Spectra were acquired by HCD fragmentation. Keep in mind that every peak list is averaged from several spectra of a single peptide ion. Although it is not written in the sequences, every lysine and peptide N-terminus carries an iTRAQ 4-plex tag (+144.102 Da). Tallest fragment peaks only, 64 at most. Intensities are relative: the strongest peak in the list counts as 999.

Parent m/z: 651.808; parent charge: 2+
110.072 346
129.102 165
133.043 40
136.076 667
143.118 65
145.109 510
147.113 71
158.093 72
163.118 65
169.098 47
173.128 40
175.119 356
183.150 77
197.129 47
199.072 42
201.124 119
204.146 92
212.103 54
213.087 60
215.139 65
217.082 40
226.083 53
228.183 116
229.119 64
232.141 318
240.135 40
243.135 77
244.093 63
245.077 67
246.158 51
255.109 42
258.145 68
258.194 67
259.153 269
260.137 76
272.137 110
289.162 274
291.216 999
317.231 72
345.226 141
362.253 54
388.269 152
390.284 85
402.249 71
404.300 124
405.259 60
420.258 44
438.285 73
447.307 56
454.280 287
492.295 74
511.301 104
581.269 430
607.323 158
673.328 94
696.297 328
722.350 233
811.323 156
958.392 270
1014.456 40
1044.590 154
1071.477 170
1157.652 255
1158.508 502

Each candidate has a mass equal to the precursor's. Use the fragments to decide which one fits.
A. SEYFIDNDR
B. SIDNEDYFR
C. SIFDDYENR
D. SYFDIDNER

It is C, SIFDDYENR. For the b and y ions, the match counts are 3 for A, 5 for B, 13 for C and 3 for D.

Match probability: 99%
Interpreted peaks: {"136.076": "imm Y", "145.109": "whole tag", "581.269": "y4", "175.119": "y1", "696.297": "y5", "232.141": "b1", "289.162": "y2", "958.392": "y7", "722.350": "b5", "1071.477": "y8", "607.323": "b4", "811.323": "y6", "345.226": "b2", "272.137": "y2-NH3", "204.146": "a1", "492.295": "b3", "317.231": "a2", "158.093": "y1-NH3", "1014.456": "b7"}